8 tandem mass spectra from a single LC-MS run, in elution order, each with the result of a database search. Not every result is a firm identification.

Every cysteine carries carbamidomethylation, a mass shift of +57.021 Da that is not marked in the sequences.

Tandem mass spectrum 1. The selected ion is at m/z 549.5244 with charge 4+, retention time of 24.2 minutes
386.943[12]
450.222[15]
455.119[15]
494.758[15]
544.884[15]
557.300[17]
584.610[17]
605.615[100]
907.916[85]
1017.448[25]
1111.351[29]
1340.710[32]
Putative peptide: LGPLPPQKM(ox)EATDDESSHVK
Assignment confidence: 60%
Close rivals: other (40%)
Ion assignments: [(557.300, "y5"), (605.615, "y16+++"), (907.916, "y16++"), (1017.448, "y9")]

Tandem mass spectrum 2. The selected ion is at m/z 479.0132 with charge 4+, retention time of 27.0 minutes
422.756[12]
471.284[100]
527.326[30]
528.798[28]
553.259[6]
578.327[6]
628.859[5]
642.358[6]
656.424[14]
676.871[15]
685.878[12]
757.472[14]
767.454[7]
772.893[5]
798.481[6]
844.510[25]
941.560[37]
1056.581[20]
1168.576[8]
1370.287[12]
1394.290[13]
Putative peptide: AVSWVNTVDPSTGKPAKR
Assignment confidence: 90%
Mods: none
Chemical formula: C84H137N25O26
Explained intensity: 76%
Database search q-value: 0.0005
Ion assignments: [(422.756, "y8++"), (471.284, "y9++"), (528.798, "y10++"), (578.327, "y11++"), (628.859, "y12++"), (656.424, "y6"), (676.871, "y13-H2O++"), (685.878, "y13++"), (757.472, "y7"), (844.510, "y8"), (941.560, "y9"), (1056.581, "y10")]

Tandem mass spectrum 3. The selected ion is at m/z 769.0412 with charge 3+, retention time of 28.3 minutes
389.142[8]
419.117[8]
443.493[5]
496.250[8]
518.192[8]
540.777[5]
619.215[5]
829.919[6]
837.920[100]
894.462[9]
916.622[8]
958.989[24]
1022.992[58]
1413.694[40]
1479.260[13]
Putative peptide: VCEEIPIKTDEVREETDSR
Assignment confidence: 90%
Mods: only the fixed ones
Chemical formula: C94H157N27O38S
Explained intensity: 62%
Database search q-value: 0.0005
Ion assignments: [(496.250, "y8++"), (518.192, "b4"), (837.920, "y14++"), (894.462, "y15++"), (958.989, "y16++"), (1413.694, "b12")]

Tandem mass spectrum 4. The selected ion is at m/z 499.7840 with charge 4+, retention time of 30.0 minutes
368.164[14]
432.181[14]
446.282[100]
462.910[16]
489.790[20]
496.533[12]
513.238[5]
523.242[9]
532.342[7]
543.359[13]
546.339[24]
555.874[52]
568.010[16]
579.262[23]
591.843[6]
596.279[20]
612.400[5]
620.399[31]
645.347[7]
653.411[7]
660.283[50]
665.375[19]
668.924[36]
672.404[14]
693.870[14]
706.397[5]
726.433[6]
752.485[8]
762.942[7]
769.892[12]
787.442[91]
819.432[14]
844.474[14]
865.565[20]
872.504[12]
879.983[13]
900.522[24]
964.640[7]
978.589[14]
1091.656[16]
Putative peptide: M(ox)FHLDPESKRPALVLVK
Assignment confidence: 90%
Mods: oxidation on M1
Chemical formula: C91H150N24O24S
Explained intensity: 40%
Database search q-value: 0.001
Ion assignments: [(446.282, "y12+++"), (555.874, "y10++"), (568.010, "y15+++"), (620.399, "y11++"), (660.283, "b5"), (668.924, "y12++"), (726.433, "y13++"), (769.892, "b13++"), (819.432, "b14++")]

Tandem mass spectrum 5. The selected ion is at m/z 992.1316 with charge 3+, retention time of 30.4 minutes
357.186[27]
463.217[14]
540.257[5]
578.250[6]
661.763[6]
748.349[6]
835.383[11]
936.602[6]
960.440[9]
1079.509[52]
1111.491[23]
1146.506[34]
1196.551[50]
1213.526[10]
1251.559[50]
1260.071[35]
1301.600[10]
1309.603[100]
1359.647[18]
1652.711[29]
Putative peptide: DAAVVQVASSEHKSENNEPFSGLDGGDSK
Assignment confidence: 90%
Mods: none
Chemical formula: C123H192N36O50
Explained intensity: 68%
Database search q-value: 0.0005
Ion assignments: [(463.217, "y5"), (540.257, "y11++"), (578.250, "y6"), (748.349, "y8"), (835.383, "y9"), (1079.509, "y11"), (1146.506, "y22++"), (1251.559, "y24-NH3++"), (1260.071, "y24++"), (1309.603, "y25++"), (1652.711, "y16")]

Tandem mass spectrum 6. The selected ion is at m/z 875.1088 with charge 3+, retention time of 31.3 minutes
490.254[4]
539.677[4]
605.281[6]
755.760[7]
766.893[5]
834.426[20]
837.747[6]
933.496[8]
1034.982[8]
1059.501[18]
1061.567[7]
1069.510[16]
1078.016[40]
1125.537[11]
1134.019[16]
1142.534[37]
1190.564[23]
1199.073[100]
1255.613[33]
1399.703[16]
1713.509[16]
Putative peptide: ILLESAIRNCDNYQVTKDDVEK
Assignment confidence: 90%
Mods: only the fixed ones
Chemical formula: C111H183N31O40S
Explained intensity: 81%
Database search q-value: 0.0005
Ion assignments: [(490.254, "y4"), (605.281, "y5"), (834.426, "y7"), (933.496, "y8"), (1061.567, "y9"), (1069.510, "y18-NH3++"), (1078.016, "y18++"), (1134.019, "y19-NH3++"), (1142.534, "y19++"), (1190.564, "y20-NH3++"), (1199.073, "y20++"), (1255.613, "y21++"), (1399.703, "b12")]

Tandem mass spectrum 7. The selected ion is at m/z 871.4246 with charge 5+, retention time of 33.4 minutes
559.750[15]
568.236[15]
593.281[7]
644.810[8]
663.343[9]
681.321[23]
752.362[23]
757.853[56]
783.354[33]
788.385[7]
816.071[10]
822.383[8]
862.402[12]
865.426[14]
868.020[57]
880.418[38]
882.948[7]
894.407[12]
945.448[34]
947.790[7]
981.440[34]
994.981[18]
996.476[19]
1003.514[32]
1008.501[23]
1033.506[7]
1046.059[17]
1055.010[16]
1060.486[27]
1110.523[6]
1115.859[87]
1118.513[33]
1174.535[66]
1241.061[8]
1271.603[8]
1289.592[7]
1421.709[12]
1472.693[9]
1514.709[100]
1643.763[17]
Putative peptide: HSVDEIAQKPIIDTSEKNPMETFVEPEAVHSSVDESTEK
Assignment confidence: 90%
Mods: none
Chemical formula: C186H294N48O70S
Explained intensity: 83%
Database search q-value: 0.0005
Ion assignments: [(559.750, "y10++"), (568.236, "b5"), (593.281, "y5"), (644.810, "y12++"), (681.321, "b6"), (752.362, "b7"), (757.853, "y14++"), (783.354, "y21+++"), (788.385, "b21+++"), (822.383, "y15++"), (862.402, "b8-H2O"), (868.020, "precursor-NH3^5"), (880.418, "b8"), (894.407, "y8"), (945.448, "y17++"), (981.440, "y9"), (994.981, "b18-NH3++"), (1003.514, "b18++"), (1008.501, "b9"), (1060.486, "y19++"), (1115.859, "y30+++"), (1118.513, "y10"), (1174.535, "y21++"), (1514.709, "y14"), (1643.763, "y15")]

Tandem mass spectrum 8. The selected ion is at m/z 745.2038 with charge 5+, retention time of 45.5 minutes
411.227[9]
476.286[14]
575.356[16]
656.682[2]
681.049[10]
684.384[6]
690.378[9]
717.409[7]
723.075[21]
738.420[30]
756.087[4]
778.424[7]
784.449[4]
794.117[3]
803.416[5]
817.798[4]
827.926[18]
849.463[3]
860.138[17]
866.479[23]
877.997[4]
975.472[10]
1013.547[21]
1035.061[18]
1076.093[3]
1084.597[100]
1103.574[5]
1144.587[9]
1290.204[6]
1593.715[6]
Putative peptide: RGQINSFGDKPGGLKVVDSLVPLAEMFQYVSTLR
Assignment confidence: 90%
Mods: none
Chemical formula: C167H269N45O49S
Explained intensity: 76%
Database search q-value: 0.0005
Ion assignments: [(411.227, "internal PLAE"), (476.286, "y4"), (575.356, "y5"), (690.378, "b20+++"), (738.420, "y6"), (778.424, "b15++"), (803.416, "b7"), (849.463, "y7-NH3"), (860.138, "b25+++"), (866.479, "y7"), (975.472, "b9"), (1013.547, "y8"), (1035.061, "b20++"), (1076.093, "b21-NH3++"), (1084.597, "b21++"), (1103.574, "b10"), (1144.587, "y9")]

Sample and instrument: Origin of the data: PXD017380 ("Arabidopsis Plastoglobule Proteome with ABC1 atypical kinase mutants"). Taxon: Arabidopsis thaliana. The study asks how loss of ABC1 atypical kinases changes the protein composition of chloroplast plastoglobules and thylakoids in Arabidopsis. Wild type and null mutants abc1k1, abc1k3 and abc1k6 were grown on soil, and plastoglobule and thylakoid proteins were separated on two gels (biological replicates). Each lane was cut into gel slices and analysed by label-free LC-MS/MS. The sample: strain: Col-0; time: 2.5 weeks growth; medium: soil, 16 hour photoperiod. Digest: trypsin. Spectrometer: Q Exactive.